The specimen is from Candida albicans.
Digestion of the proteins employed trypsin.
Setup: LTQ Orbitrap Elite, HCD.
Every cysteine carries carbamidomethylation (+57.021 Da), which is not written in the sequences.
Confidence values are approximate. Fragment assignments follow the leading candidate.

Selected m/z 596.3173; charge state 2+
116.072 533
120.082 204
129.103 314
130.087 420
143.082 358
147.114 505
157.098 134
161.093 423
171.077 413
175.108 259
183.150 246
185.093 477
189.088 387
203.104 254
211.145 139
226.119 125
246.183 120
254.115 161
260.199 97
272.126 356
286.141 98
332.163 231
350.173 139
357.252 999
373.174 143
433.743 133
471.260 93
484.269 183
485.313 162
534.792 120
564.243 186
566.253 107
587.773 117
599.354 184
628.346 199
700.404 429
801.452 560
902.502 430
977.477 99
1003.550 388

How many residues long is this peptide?
It has 12 residues.

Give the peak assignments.
m/z 129.10: y1-H2O
m/z 130.09: y1-NH3
m/z 147.11: y1
m/z 161.09: a2
m/z 171.08: b2-H2O
m/z 175.11: int(TT-CO)
m/z 183.15: int(PI-CO)
m/z 185.09: int(TT-H2O)
m/z 189.09: b2
m/z 203.10: int(TT)
m/z 211.15: int(PI)
m/z 226.12: int(GAP)
m/z 260.20: y2
m/z 272.13: b3-H2O
m/z 357.25: y3
m/z 373.17: b4-H2O
m/z 485.31: y5
m/z 599.35: y6
m/z 700.40: y7
m/z 801.45: y8
m/z 902.50: y9
m/z 1003.55: y10

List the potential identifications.
STTTTTNGAPIK
Reliability: high, 99%
Other possibilities: n/a

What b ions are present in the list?
b2.

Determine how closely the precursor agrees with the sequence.
Compared with the calculated m/z (596.3144), the error amounts to +4.8 ppm.